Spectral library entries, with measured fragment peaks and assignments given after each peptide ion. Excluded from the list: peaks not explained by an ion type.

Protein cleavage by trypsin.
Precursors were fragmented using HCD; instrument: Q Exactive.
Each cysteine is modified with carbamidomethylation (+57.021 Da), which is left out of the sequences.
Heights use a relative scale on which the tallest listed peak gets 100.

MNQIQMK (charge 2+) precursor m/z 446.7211
84.044 / 4.2% immonium Q-NH3
84.081 / 7.1% immonium K-NH3
86.097 / 13.2% immonium L/I
101.071 / 11.5% immonium Q
104.053 / 100.0% immonium M
129.102 / 10.8% y1-H2O
130.086 / 4.6% y1-NH3
147.112 / 14.8% y1
229.064 / 11.4% b2-NH3
242.148 / 5.0% internal QI
243.108 / 8.7% internal NQ
246.090 / 11.2% b2
278.152 / 12.6% y2
356.192 / 4.0% internal NQI
374.146 / 5.6% b3
388.199 / 6.4% y3-H2O
389.183 / 10.8% y3-NH3
406.209 / 12.5% y3
519.294 / 17.9% y4
630.324 / 10.0% y5-NH3
647.352 / 14.4% y5
744.362 / 6.9% y6-NH3
761.392 / 27.5% y6
Certainty: high, 99%

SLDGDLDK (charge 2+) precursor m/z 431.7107
60.045 / 10.3% a1
84.081 / 11.4% immonium K-NH3
86.097 / 52.8% immonium L/I
88.040 / 3.8% immonium D
129.102 / 14.8% y1-H2O
130.086 / 5.4% y1-NH3
147.112 / 11.9% y1
173.128 / 100.0% a2
201.123 / 19.1% b2
262.138 / 9.1% y2
288.082 / 6.7% internal DGD
375.222 / 6.4% y3
547.268 / 12.6% y5
662.295 / 41.7% y6
Certainty: high, 99%